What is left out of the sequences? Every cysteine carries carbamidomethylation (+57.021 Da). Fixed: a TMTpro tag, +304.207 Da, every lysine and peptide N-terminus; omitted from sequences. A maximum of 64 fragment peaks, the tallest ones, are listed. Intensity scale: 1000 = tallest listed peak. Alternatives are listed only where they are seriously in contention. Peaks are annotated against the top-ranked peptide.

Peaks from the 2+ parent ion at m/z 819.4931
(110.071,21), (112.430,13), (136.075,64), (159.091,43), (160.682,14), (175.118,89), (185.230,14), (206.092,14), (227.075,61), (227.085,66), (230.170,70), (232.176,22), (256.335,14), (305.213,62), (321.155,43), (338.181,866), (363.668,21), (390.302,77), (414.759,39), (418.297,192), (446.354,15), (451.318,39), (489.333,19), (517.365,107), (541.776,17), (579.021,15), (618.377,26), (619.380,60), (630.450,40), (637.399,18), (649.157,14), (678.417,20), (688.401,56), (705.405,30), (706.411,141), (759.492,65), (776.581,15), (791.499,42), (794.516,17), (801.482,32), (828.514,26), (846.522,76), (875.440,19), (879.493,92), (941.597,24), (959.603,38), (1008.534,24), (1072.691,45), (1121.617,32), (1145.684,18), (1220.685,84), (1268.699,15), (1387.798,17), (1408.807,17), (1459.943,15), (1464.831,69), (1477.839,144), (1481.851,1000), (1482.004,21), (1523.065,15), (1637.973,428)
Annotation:
136.075  imm. Y
175.118  y1
305.213  intact tag
321.155  y2-NH3
338.181  y2
390.302  a1
418.297  b1
517.365  b2
630.450  b3
759.492  b4
828.514  b5-H2O
846.522  b5
879.493  y7
941.597  b6-H2O
959.603  b6
1008.534  y8
1072.691  b7
1121.617  y9
1220.685  y10
1637.973  parent
Suggested sequence: LVIESLLLDYR [0.99]
Modifications: only the fixed ones
Formula: C70[13C]7H129N15[15N]2O21
Explained intensity: 51%
Bond coverage: 9 of 10
Order not fixed by the main ion series: L8-D9

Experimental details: Cleavage enzyme: trypsin. Data were collected on Orbitrap Exploris 480. Peaks come from MaxQuant's processed lists, in which most multiply charged fragments are given as 1+.